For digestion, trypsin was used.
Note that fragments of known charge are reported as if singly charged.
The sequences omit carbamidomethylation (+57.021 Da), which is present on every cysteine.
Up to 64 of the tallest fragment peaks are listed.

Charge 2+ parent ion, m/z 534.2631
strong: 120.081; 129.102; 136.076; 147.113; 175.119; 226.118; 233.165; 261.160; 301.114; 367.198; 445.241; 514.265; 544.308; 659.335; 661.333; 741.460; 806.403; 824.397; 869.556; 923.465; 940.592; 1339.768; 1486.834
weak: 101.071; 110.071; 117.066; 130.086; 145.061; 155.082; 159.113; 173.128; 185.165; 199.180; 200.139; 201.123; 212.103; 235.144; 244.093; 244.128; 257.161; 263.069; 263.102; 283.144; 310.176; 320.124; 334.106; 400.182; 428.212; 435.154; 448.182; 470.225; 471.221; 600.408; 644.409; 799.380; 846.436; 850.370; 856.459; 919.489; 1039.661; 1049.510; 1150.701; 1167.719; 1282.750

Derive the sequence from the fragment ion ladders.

Precursor (2+) at m/z 534.2631: neutral mass 1066.512 Da.

The y ladder begins at 19.018 (water plus a proton) and is read from the C-terminus:
y1 147.113: +128.095 = K
y2 310.176: +163.063 = Y
y3 367.198: +57.022 = G
y4 514.265: +147.067 = F
y5 661.333: +147.068 = F
y6 824.397: +163.064 = Y
y7 923.465: +99.068 = V
Going from the last y ion to the whole peptide (MH+): 144.05 = a gap consistent with G + S

b series, reading in from the N-terminus, initial value a proton (1.007):
b2 145.061: +144.054 = a gap consistent with G + S
b3 244.128: +99.067 = V

From these steps alone: {144.054}VYFFGYK.

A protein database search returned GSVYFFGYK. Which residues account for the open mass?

144.054 = GS (calculated 144.053)
Its calculated mass is 1066.512 Da, and the precursor gives 1066.512.

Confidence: secure, 99%
Assigned peaks: 147.113 [y1] | 310.176 [y2] | 367.198 [y3] | 514.265 [y4] | 661.333 [y5] | 824.397 [y6] | 923.465 [y7] | 145.061 [b2] | 244.128 [b3] | 129.102 [y1-H2O] | 130.086 [y1-NH3] | 226.118 [b3-H2O] | 117.066 [a2] | 120.081 [imm(F)] | 136.076 [imm(Y)]